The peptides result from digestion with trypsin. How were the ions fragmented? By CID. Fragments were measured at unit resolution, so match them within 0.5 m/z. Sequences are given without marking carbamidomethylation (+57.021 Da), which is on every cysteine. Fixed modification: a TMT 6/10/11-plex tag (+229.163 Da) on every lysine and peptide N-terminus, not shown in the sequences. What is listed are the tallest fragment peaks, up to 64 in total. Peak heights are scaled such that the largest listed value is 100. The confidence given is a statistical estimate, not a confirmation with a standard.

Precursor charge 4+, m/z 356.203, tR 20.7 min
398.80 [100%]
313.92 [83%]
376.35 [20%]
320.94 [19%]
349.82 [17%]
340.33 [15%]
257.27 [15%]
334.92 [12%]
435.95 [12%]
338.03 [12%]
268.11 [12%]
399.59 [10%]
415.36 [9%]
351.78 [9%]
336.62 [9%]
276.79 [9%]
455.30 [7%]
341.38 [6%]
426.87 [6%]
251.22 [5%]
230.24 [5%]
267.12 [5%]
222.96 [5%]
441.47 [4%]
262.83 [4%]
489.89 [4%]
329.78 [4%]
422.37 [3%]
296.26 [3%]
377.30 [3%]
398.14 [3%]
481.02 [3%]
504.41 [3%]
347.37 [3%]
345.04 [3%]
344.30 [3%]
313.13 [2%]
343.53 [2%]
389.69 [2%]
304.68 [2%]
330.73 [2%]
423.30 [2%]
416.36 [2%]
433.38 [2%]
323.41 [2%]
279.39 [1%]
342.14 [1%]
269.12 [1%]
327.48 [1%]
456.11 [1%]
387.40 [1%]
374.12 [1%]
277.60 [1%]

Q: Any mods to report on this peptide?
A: The answer is no.

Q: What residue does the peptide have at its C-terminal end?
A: The residue is lysine (K).

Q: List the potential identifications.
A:
  GGAHEDLHK - confident, 98%

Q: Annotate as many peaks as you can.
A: 257.27 is y2++; 276.79 is b4++; 313.92 is y3++; 336.62 is y6+++; 344.30 is b2; 349.82 is b8+++; 351.78 is parent-H2O++++; 376.35 is y1; 377.30 is y1 13C; 398.80 is b6++; 415.36 is b3; 416.36 is b3 13C; 435.95 is y5++